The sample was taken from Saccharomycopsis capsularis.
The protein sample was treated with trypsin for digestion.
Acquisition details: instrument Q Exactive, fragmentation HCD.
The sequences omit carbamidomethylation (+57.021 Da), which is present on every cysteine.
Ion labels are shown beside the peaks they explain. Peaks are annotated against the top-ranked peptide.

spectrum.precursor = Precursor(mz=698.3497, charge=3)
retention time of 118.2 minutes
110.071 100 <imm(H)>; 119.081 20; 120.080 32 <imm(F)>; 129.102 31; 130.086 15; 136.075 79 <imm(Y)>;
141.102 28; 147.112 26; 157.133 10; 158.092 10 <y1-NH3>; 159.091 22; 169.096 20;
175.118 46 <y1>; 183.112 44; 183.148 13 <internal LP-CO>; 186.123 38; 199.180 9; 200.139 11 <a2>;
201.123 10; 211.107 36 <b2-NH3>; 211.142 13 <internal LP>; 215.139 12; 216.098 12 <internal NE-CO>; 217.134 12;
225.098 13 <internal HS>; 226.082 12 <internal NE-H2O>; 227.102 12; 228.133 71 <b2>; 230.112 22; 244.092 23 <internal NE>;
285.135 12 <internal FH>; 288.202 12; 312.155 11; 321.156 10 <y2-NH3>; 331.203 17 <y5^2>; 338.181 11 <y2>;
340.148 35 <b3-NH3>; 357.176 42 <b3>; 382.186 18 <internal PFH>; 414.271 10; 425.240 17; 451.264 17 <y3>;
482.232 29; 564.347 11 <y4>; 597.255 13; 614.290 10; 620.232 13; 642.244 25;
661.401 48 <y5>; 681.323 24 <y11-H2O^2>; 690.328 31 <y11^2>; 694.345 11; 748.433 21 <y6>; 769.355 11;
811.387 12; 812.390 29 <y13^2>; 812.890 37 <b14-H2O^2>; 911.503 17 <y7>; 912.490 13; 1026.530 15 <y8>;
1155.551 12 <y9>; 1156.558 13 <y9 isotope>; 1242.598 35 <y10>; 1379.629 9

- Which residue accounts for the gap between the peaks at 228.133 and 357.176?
  Observed 129.043, residue mass 129.043, matched to glutamate (E).

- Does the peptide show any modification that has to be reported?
  Negative.

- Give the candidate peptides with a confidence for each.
  LNELPFHSEDYSPLLYR, almost certain, 99%

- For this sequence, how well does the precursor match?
  The calculated value is m/z 698.3495, and the resulting error is +0.3 ppm.